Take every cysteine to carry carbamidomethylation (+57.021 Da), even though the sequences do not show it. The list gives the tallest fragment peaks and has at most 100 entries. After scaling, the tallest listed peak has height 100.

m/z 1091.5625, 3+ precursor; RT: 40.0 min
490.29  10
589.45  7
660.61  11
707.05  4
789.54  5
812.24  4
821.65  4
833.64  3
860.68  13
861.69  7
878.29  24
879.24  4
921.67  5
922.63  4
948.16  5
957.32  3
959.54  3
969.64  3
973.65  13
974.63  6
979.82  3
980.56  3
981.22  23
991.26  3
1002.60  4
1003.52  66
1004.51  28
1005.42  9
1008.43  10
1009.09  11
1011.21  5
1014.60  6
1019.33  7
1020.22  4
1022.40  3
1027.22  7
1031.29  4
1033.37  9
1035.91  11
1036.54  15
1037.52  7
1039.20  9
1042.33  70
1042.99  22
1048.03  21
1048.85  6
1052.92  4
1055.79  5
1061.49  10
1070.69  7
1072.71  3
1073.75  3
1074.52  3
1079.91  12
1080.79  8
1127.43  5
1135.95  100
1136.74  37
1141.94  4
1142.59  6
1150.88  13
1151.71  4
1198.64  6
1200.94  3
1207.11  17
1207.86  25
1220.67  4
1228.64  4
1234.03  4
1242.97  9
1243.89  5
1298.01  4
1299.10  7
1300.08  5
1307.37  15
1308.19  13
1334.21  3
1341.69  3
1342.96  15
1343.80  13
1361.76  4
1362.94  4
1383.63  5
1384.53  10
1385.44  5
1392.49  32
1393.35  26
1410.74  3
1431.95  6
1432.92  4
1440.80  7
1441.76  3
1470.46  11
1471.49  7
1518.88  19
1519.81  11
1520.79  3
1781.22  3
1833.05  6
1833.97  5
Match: KEGTDSSQGIPQLVSNISACQVIAEAVRTTL
Est. probability: 99%
Modified residues: only the fixed ones
Formula: C137H234N40O50S
Calculated monoisotopic mass: 3271.6718 Da
Cleavages seen: 17 of 30
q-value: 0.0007
From protein: T-complex protein 1 subunit eta (CCT7, Q99832)
Organism: Homo sapiens
Precursor neutral mass: 3271.666 Da
Labelled peaks:
ion	m/z
y4	490.29
y5	589.45
y6	660.61
y7	789.54
b16^2+	821.65
y8	860.68
y8 isotope	861.69
b17^2+	878.29
b18^2+	921.67
y9	973.65
y9 isotope	974.63
b10	1003.52
b10 isotope	1004.51
b30-H2O^3+ or b30-NH3^3+	1042.33
b30^3+	1048.03
y10	1072.71
y21^2+	1135.95
b22^2+	1150.88
b23^2+	1207.11
y23^2+	1220.67
b12	1228.64
b24^2+	1242.97
b25^2+	1307.37
b13	1341.69
b26^2+	1342.96
b27^2+	1392.49
y13	1431.95
y13 isotope	1432.92
b14	1440.80
b14 isotope	1441.76
b28^2+	1470.46
y14	1518.88
y14 isotope	1519.81
y17	1833.05
y17 isotope	1833.97

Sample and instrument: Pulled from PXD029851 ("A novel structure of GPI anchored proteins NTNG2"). Source species: Homo sapiens. Recorded for this sample: strain: Expi293F; material: purified protein from PI-PLC-released cell supernatant; genotype: transient expression of HA-NTNG2; extract: HA affinity purification, in-gel chymotrypsin digest. The proteins had been digested by chymotrypsin. Source instrument: LTQ Orbitrap Velos. Fragments were measured at unit resolution, so match them within 0.5 m/z.